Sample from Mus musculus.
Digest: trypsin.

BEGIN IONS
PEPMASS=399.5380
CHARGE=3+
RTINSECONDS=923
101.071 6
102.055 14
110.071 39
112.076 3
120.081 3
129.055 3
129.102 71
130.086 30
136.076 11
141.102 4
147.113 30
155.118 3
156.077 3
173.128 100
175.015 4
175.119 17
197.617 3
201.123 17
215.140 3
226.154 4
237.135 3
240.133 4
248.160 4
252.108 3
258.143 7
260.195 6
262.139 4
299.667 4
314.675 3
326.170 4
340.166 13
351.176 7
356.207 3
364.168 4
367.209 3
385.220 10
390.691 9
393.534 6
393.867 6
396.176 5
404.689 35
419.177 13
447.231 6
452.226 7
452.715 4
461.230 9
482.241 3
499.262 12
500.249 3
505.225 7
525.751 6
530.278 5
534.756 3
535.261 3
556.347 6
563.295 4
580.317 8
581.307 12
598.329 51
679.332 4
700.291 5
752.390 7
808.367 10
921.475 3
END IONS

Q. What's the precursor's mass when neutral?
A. 1195.592 Da. Working: subtract the proton mass 1.00728 from the m/z, then multiply by 3.

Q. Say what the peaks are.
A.
y1 +K	147.113
y7++	452.226
y8++ +R	530.278
b5	679.332
b5++	340.166
b6 +E	808.367
b6++	404.689
b7++ +L	461.230
b8++ +E	525.751
y1-H2O	129.102
y1-NH3	130.086
y2-H2O	258.143
b6-NH3++	396.176
b7-NH3++	452.715
precursor-H2O+++	393.534
precursor-NH3+++	393.867
Imm-Q	101.071
Imm-E	102.055
Imm-H	110.071

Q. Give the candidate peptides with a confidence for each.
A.
* HRQEQELEK | 99%

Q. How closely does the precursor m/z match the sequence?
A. Referenced to the computed m/z of 399.5388, the error is -2.0 ppm.

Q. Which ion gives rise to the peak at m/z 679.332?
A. The ion b5 gives the peak at m/z 679.332; it corresponds to the first 5 residues (HRQEQ), charge 1+.